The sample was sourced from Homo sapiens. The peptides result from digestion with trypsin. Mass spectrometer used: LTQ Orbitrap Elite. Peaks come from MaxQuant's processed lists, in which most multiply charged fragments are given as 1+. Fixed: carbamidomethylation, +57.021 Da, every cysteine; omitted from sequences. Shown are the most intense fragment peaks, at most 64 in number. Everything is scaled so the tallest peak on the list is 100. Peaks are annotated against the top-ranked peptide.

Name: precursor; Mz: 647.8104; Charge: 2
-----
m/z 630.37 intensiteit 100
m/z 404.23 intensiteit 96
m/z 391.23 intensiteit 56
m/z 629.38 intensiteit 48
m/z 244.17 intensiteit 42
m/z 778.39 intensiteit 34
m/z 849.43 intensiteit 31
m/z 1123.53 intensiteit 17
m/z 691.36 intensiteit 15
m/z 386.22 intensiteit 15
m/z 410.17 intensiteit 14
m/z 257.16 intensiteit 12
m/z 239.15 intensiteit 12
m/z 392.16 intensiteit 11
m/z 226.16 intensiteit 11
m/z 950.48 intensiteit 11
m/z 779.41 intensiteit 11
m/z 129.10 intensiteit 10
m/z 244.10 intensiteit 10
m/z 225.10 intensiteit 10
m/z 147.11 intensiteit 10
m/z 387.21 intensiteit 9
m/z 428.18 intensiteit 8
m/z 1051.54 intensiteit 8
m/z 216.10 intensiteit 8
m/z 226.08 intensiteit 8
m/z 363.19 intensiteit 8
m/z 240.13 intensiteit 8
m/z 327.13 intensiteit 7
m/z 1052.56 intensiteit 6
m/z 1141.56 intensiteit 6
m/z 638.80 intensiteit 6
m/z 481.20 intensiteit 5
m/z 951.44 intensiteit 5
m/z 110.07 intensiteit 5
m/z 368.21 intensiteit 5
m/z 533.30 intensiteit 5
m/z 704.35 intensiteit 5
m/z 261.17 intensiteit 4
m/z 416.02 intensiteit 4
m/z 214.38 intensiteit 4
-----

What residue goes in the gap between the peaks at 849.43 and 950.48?
Gap 101.05: threonine (T), residue mass 101.05.

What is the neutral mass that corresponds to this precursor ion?
From (m/z − 1.00728) × 2 we get 1293.606 Da.

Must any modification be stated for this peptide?
No modifications to list.

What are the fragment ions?
m/z 147.11: y1
m/z 363.19: y3
m/z 533.30: y5
m/z 691.36: y7
m/z 778.39: y8
m/z 849.43: y9
m/z 950.48: y10
m/z 1051.54: y11
m/z 244.10: b2
m/z 129.10: y1-H2O
m/z 226.08: b2-H2O
m/z 327.13: b3-H2O
m/z 428.18: b4-H2O
m/z 216.10: a2
m/z 638.80: prec-H2O++

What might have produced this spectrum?
ENTTASGTGLSEK [confident]